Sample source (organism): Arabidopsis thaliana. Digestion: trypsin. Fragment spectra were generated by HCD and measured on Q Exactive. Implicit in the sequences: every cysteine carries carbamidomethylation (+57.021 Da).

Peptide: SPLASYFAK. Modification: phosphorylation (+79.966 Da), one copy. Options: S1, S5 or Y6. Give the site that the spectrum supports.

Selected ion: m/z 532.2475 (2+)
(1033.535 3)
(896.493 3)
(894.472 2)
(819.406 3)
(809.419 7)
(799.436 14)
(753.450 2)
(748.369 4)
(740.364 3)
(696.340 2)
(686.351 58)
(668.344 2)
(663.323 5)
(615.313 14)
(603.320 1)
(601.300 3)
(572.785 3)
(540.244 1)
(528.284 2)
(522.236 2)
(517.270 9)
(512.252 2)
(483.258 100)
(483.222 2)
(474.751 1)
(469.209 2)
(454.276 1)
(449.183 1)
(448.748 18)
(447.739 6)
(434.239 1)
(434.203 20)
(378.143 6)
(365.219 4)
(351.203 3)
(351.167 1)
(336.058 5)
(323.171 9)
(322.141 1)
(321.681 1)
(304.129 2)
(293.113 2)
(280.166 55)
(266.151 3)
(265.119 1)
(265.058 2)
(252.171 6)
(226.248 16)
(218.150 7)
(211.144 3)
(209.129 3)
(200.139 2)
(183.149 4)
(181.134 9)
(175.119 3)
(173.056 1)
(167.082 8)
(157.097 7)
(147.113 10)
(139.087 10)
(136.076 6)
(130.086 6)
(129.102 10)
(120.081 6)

S[Phospho]PLASYFAK, modified at S1. y8++ at 448.748, y5 at 615.313 and y6 at 686.351 will fit S1 but will not fit S5. The ion evidence from y8++ at 448.748, y5 at 615.313 and y6 at 686.351 matches a modified S1 and not a modification on Y6.

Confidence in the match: 99%
Peak annotations: y1 at 147.113, y2 at 218.150, y3 at 365.219, y4 at 528.284, y5 at 615.313, y6 at 686.351, y7 at 799.436, y8 at 896.493, y8++ at 448.748, b2 at 265.058, b3 at 378.143, b4 at 449.183, y1-H2O at 129.102, y1-NH3 at 130.086, y2-H2O at 200.139, y6-H2O at 668.344, b2-H3PO4 at 167.082, b3-H3PO4 at 280.166, b4-H3PO4 at 351.203, b6-H3PO4 at 601.300, b7-H3PO4 at 748.369, b8-H3PO4 at 819.406, prec-H3PO4++ at 483.258, internal PL-CO at 183.149, internal PL at 211.144, internal ASY-H2O at 304.129, internal ASY at 322.141, internal ASYF at 469.209, immonium F at 120.081, immonium Y at 136.076